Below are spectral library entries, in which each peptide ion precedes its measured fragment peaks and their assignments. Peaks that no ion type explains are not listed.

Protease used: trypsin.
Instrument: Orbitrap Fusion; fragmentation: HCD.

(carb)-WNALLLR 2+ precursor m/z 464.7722
158.0926; 4 y1-NH3
159.0917; 66 immonium W
175.1189; 33 y1
185.1285; 2 int(AL)
186.0872; 3 int(NA)
199.1806; 5 int(LL-CO)
202.0975; 29 a1
227.1754; 4 int(LL)
230.0923; 22 b1
271.1763; 13 y2-NH3
288.2028; 20 y2
298.2121; 3 int(ALL)
299.1721; 5 int(NAL)
327.1085; 11 b2-NH3
344.1348; 20 b2
384.2594; 6 y3-NH3
398.1461; 5 b3-NH3
401.2869; 50 y3
412.2527; 4 int(NALL)
415.1721; 11 b3
514.3705; 49 y4
585.4077; 62 y5
682.4240; 21 y6-NH3
699.4504; 100 y6
Match probability: 0.85